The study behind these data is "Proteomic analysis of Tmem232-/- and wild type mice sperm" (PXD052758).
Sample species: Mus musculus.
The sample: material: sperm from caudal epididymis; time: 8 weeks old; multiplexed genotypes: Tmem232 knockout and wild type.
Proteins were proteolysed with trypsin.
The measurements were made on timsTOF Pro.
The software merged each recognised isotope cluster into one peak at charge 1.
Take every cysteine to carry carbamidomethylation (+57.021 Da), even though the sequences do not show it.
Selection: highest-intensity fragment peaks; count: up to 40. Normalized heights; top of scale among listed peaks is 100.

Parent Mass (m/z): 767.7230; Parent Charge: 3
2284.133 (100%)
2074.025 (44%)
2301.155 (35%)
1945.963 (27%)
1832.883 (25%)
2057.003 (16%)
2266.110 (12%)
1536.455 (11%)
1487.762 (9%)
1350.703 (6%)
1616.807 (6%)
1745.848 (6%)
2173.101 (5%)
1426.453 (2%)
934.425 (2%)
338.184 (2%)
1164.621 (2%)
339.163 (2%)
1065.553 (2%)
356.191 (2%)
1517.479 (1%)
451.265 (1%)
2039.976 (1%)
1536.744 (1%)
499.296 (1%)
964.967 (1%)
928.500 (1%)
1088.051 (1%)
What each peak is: 499.296 is y4+ | 928.500 is y8+ | 1065.553 is y9+ +H | 1164.621 is y10+ +V | 1350.703 is y11+ +W | 1487.762 is y12+ +H | 1616.807 is y13+ +E | 1745.848 is y14+ +E | 1832.883 is y15+ +S | 1945.963 is y16+ +L | 2074.025 is y17+ +Q | 2173.101 is y18+ +V | 356.191 is b3+ +QVQ | 964.967 is y16-NH3++ | 2057.003 is y17-NH3+ | 338.184 is b3-H2O+ | 339.163 is b3-NH3+ | 451.265 is b4-H2O+ | 934.425 is b8-NH3+ | 2301.155 is parent+
Peptide call: QVQLSEEHWVHESGRPVQR
Confidence: 99%
Other contenders: -
Mods: none
Chemical formula: C99H153N33O31
Calculated monoisotopic mass: 2300.1410 Da
Precursor error: +2.7 ppm
Share of listed intensity explained: 60%
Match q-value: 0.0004
From protein: Basement membrane-specific heparan sulfate proteoglycan core protein (Hspg2, Q05793)
Taxon: Mus musculus
Measured neutral mass: 2300.147 Da
Residues whose order the peaks leave open: E12-R15, P16-R19